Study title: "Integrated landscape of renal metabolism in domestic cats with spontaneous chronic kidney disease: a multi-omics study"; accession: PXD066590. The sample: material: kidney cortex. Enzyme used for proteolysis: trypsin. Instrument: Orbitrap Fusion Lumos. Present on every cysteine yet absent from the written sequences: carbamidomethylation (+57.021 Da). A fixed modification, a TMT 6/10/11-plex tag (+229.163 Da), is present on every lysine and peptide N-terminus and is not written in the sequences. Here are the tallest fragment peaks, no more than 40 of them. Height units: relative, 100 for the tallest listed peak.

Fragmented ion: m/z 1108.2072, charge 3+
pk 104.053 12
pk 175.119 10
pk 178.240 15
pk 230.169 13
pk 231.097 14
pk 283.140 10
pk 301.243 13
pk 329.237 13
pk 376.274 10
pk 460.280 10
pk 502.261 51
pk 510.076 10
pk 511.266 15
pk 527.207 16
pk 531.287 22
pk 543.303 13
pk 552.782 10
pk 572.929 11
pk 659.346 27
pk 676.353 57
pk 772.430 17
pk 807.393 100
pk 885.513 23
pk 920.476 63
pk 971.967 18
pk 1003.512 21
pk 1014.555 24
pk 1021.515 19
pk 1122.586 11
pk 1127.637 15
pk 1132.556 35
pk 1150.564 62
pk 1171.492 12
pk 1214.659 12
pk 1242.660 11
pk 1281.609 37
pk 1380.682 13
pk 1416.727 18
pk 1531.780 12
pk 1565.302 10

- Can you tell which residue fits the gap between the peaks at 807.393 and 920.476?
  With a residue mass of 113.084, leucine or isoleucine (L/I) matches the gap of 113.083.

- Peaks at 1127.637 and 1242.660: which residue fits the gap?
  The residue matching the gap of 115.023 is aspartate (D), residue mass 115.027.

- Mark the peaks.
  175.12 is y1 | 531.29 is y4 | 659.35 is y5 | 772.43 is y6 | 885.51 is y7 | 1014.56 is y8 | 1127.64 is y9 | 1242.66 is y10 | 1416.73 is y12 | 971.97 is y17 2+ | 329.24 is b1 | 460.28 is b2 | 676.35 is b4 | 807.39 is b5 | 920.48 is b6 | 1021.52 is b7 | 1150.56 is b8 | 1281.61 is b9 | 1380.68 is b10 | 1003.51 is b7-H2O | 1132.56 is b8-H2O | 301.24 is a1 | 231.10 is int(TE) | 283.14 is int(PGQ) | 527.21 is int(PGQED) | 104.05 is imm. M | 230.17 is tag ion

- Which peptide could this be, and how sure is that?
  1. VMSEMLTEMVPGQEDSSDLELLQELNR 0.99

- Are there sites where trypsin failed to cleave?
  Zero.

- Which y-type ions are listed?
  y1, y4, y5, y6, y7, y8, y9, y10, y12 and y17.

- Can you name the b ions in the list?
  b1, b2, b4, b5, b6, b7, b8, b9 and b10.

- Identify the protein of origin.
  Target of myb1 like 2 membrane trafficking protein (TOM1L2, A0ABI8AER0), residues 237 to 263.